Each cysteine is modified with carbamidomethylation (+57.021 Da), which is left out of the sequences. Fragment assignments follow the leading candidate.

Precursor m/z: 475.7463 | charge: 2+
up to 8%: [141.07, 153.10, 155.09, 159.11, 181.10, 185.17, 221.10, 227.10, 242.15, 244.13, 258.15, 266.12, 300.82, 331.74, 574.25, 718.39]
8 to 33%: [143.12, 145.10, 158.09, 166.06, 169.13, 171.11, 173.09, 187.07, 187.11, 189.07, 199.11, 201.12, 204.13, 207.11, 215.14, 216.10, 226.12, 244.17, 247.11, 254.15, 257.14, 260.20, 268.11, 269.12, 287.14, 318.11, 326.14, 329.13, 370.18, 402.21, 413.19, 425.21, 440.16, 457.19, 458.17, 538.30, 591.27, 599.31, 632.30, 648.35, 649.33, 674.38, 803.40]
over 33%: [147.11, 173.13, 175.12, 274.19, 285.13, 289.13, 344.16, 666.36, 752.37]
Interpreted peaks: {"175.12": "y1", "425.21": "y3", "538.30": "y4", "666.36": "y5", "803.40": "y6", "402.21": "y6²⁺", "285.13": "b2", "413.19": "b3", "158.09": "y1-NH3", "648.35": "y5-H2O", "649.33": "y5-NH3", "257.14": "a2"}
Ranking: {"FHQLSYR": "99%"}
PTMs: none
Formula: C44H63N13O11
Monoisotopic mass: 949.4770 Da
Bond coverage: 5 of 6
Order not shown by the fragments: S5-Y6

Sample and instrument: Species: Rattus norvegicus. The sample: strain: Sprague-Dawley; material: liver; treatment: none (standard diet alone); dose: 0 mg/kg body weight; medium: standard diet; time: 12 weeks. Enzyme used for proteolysis: trypsin. For these measurements the instrument was Q Exactive and fragmentation was done by HCD.